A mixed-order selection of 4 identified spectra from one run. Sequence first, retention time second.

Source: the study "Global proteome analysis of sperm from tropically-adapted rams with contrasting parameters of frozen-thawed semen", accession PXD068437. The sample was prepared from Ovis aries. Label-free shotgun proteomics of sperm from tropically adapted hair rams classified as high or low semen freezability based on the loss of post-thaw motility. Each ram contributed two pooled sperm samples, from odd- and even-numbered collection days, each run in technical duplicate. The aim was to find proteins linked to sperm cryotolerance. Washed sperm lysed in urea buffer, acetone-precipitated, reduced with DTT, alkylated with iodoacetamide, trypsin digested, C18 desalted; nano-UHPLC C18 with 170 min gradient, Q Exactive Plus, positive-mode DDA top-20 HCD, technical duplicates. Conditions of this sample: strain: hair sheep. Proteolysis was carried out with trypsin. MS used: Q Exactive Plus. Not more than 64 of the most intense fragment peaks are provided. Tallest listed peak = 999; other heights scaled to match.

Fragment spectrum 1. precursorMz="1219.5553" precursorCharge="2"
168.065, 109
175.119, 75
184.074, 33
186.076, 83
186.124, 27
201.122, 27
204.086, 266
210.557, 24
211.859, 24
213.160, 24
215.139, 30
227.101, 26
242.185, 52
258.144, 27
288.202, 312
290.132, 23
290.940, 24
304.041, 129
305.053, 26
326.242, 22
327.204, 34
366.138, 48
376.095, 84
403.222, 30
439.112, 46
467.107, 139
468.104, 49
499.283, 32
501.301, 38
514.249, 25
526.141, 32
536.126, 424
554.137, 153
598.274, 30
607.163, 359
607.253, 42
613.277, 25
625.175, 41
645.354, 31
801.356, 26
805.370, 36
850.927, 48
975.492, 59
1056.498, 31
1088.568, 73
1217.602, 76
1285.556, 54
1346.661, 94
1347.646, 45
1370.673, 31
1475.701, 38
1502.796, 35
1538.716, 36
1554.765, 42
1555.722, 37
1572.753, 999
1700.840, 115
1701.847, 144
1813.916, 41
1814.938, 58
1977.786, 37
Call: C[Pyro-carbamidomethyl]C[Carbamidomethyl]YSALKPEEELGLC[Carbamidomethyl]LEDLR (90%)
Peak annotations:
ion	m/z
y13+	1572.753
b4-H2O+	536.126
b5-H2O+	607.163
y2+	288.202
b4+	554.137
y14+ M+1	1701.847
b3+	467.107
b2+	304.041
y14+	1700.840
y11+	1346.661
y10+	1217.602
y1+	175.119
y9+	1088.568
y8+	975.492
int. LK	242.185
y14++	850.927
a3+	439.112
b5+	625.175
y15+	1813.916
y12+	1475.701
y13-NH3+	1555.722
a4+	526.141
y5+	645.354
int. PEEEL	598.274
int. PE	227.101
Retention time: 95.6 min

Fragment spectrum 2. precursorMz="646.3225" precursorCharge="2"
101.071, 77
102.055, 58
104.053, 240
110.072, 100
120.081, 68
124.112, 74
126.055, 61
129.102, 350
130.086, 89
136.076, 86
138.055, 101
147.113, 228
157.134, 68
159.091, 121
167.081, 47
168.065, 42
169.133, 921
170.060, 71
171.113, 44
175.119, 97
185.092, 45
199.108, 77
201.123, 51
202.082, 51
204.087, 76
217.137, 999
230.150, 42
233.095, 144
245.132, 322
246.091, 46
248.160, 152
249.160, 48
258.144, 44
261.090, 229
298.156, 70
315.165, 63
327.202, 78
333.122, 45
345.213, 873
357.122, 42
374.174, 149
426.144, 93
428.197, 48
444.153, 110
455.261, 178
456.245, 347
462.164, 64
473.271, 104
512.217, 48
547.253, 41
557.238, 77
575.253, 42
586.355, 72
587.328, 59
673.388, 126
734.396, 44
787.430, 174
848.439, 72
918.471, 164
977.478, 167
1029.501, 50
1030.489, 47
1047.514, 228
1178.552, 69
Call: IMEMNSIQPTK (99%)
Peak annotations:
ion	m/z
a2+	217.137
y3+	345.213
y1-H2O+	129.102
y4-NH3+	456.245
b2+	245.132
immonium M	104.053
int. ME	261.090
y9+	1047.514
y1+	147.113
y4-H2O+	455.261
y7+	787.430
y8+	918.471
y2+	248.160
b3+	374.174
int. ME-CO	233.095
y6+	673.388
y4+	473.271
y1-NH3+	130.086
y3-H2O+	327.202
immonium Q	101.071
int. PT	199.108
y5+	586.355
y10+	1178.552
int. EMNS	462.164
int. NSI	315.165
immonium E	102.055
int. NS	202.082
int. SI	201.123
y9-H2O+	1029.501
y9-NH3+	1030.489
int. MN	246.091
int. MNS	333.122
int. PT-CO	171.113
y2-H2O+	230.150
Retention time: 33.7 min

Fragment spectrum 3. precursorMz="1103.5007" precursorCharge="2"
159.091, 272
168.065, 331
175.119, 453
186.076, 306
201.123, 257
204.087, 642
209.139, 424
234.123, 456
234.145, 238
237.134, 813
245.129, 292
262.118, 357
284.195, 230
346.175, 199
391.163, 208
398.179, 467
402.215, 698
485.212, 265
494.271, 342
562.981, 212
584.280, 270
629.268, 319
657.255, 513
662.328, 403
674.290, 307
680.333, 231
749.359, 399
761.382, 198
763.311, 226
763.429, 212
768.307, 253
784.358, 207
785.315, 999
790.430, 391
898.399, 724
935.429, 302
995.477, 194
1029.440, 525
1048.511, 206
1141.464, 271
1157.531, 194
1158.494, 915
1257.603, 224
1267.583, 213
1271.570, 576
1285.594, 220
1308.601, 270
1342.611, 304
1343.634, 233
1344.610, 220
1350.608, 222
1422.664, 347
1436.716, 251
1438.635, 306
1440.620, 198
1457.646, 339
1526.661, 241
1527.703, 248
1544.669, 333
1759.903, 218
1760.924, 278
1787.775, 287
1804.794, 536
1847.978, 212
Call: NFEEHQLMEIADSPYHVF (99%)
Peak annotations:
ion	m/z
b6+	785.315
b9+	1158.494
int. HV	237.134
b7+	898.399
y3+	402.215
b10+	1271.570
b15+	1804.794
b8+	1029.440
b5+	657.255
a2+	234.123
int. HV-CO	209.139
y5+	662.328
y6+	749.359
b2+	262.118
b12+	1457.646
b13+	1544.669
a5+	629.268
b11+	1342.611
y8+	935.429
b15-NH3+	1787.775
b9-NH3+	1141.464
y11+	1308.601
int. SPYH	485.212
b6-NH3+	768.307
b13-H2O+	1526.661
b3+	391.163
y9+	1048.511
b12-NH3+	1440.620
Retention time: 82.2 min

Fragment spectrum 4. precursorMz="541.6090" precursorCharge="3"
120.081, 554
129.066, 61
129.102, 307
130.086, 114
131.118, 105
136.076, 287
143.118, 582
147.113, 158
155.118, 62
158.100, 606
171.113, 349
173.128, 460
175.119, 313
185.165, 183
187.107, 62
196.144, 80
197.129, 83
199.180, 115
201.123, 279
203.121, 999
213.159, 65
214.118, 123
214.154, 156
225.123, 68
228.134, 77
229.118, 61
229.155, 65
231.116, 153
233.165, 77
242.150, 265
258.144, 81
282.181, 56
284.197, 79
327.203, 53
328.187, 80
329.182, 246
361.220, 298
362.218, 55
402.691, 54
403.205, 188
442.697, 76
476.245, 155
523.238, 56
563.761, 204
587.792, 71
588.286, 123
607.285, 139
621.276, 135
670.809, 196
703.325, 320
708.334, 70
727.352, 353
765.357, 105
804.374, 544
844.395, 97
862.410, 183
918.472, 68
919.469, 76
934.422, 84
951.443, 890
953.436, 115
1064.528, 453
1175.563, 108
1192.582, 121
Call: MVSLQIFTYHNNR (99%)
Peak annotations:
ion	m/z
a2+	203.121
y7+	951.443
immonium F	120.081
y6+	804.374
int. SL-CO	173.128
y8+	1064.528
y5+	703.325
y1+	175.119
immonium Y	136.076
int. SL	201.123
int. LQ	242.150
int. SLQ	329.182
y3+	403.205
int. LQ-CO	214.154
b2+	231.116
y9-NH3++	588.286
y9+	1192.582
y9-NH3+	1175.563
y7-NH3+	934.422
y9-H2O++	587.792
int. VS	187.107
y4-NH3+	523.238
y6++	402.691
Retention time: 56.3 min